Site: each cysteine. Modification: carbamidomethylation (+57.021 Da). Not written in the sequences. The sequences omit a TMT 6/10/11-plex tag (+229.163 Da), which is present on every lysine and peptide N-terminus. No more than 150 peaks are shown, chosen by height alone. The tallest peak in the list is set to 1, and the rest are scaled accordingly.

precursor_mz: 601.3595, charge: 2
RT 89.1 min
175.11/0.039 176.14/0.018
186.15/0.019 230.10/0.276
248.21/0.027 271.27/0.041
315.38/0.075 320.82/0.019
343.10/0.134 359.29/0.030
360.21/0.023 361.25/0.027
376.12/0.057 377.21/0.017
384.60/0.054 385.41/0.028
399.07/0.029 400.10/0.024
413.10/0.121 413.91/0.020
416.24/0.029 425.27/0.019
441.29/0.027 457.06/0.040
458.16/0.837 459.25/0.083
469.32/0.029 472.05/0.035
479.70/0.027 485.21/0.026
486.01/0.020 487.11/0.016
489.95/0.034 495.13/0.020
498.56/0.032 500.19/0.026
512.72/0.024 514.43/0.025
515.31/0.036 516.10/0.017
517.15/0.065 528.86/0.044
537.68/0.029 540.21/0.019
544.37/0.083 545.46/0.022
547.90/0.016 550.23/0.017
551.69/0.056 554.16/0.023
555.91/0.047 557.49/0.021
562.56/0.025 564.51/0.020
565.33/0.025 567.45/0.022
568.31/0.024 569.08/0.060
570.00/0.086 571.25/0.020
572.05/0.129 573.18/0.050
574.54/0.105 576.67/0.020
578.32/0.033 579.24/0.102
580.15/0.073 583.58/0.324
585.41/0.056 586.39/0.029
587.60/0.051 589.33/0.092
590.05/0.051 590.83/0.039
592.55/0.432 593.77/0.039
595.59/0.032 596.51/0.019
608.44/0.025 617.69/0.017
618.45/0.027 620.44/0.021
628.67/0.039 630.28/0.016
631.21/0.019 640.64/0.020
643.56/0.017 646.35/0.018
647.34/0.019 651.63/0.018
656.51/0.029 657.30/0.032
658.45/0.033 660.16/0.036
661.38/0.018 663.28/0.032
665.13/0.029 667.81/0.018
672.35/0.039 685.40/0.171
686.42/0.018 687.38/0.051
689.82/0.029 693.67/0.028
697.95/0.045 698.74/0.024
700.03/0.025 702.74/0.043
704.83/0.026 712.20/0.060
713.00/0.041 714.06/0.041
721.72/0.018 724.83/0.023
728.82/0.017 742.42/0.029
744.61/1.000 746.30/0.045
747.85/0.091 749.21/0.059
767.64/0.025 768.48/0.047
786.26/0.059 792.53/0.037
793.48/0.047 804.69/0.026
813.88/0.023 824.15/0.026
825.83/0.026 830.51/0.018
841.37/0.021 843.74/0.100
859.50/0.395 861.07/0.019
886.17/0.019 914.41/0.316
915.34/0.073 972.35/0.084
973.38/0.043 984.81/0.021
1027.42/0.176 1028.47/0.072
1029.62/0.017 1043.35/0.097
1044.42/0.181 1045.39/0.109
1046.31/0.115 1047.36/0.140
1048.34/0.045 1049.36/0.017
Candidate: IDGGITGALR
Posterior probability: 99%
Chemical formula: C49[13C]4H93N14[15N]O16
Precursor mass error: +1.3 ppm
Bonds covered: 9 of 9
Measured neutral mass: 1200.704 Da
Assignments: 175.11 y1 | 343.10 b1 | 359.29 y3 | 416.24 y4 | 458.16 b2 | 459.25 b2 13C | 515.31 b3 | 517.15 y5 | 544.37 a4 | 554.16 b4-H2O | 572.05 b4 | 573.18 b4 13C | 592.55 precursor-H2O++ | 685.40 b5 | 686.42 b5 13C | 687.38 y7 | 744.61 y8 | 841.37 y9-H2O | 859.50 y9 | 914.41 b8 | 915.34 b8 13C | 1027.42 b9 | 1028.47 b9 13C

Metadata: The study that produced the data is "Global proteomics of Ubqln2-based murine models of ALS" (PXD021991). Species listed for the study: Homo sapiens and Mus musculus. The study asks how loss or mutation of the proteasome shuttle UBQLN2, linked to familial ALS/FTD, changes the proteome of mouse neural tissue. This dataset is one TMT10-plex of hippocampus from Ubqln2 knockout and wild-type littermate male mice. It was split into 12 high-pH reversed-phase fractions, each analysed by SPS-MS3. The sample: material: hippocampus; tmt channels: Ubqln2 knockout and wild type littermates mixed; method: TMT10-plex SPS-MS3, Orbitrap Fusion; fraction: 8. Enzymatic digestion was performed using trypsin. MS/MS fragmentation: CID. Fragment m/z values are accurate only to about 0.5.